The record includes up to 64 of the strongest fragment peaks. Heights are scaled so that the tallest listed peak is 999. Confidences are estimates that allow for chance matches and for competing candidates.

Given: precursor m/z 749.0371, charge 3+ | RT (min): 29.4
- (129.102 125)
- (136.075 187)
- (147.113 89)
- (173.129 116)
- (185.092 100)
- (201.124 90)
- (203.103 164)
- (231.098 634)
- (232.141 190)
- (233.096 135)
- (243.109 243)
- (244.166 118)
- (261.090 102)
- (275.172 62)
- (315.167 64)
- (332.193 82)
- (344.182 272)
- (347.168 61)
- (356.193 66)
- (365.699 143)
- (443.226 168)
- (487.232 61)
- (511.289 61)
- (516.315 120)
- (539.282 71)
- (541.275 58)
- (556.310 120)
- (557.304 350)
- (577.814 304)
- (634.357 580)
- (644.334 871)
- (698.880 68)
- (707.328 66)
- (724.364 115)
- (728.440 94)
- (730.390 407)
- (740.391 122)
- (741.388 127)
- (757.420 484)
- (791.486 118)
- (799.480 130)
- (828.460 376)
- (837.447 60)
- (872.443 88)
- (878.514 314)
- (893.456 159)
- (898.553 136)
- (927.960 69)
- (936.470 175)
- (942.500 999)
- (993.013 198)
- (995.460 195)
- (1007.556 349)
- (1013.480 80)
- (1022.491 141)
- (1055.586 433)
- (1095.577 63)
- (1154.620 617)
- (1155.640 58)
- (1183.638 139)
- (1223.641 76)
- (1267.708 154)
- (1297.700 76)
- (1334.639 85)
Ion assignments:
  129.10 y1-H2O
  136.08 imm. Y
  147.11 y1
  233.10 a2
  244.17 y2
  261.09 b2
  365.70 y6^2
  730.39 y6
  872.44 y14^2
  893.46 y7
  927.96 y15-NH3^2
  936.47 y15^2
  993.01 y16^2
  995.46 b8-H2O
  1013.48 b8
  1022.49 y8
  1334.64 b11-H2O
Peptide candidates:
#1 EMLQERPEPLEYPQNFPK 0.99
Modifications: none
Chemical formula: C101H153N25O31S
Error: +0.4 ppm
Cleavages seen: 9 of 17
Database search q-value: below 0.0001
Source protein: Methionyl-tRNA formyltransferase (Celly_3175, F0REH7)
Location: 93-110
Species: Cellulophaga lytica
Measured neutral mass: 2244.089 Da
Order not fixed by the main ion series: E1-M2, E5-E8, P9-L10, P13-F16
Probable second peptide in the scan: SLNQLNAISPIDGR, charge 2, m/z 749.41; its peaks: b2 201.12, y2 232.14, b3 315.17, y3 347.17, b4 443.23, b5 556.31, y5 557.30, y6 644.33, b7 741.39, y7 757.42, y8 828.46, y9 942.50, y10 1055.59, y11 1183.64

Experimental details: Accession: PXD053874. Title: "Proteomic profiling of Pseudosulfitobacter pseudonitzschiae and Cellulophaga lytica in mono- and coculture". Species listed for the study: Cellulophaga lytica and Pseudosulfitobacter pseudonitzschiae. The sample: material: cells from agar colonies; medium: RMAR agar (1.2% agar). The protease used was trypsin. The fragmentation method was HCD, and the measurements were made on Orbitrap Exploris 480.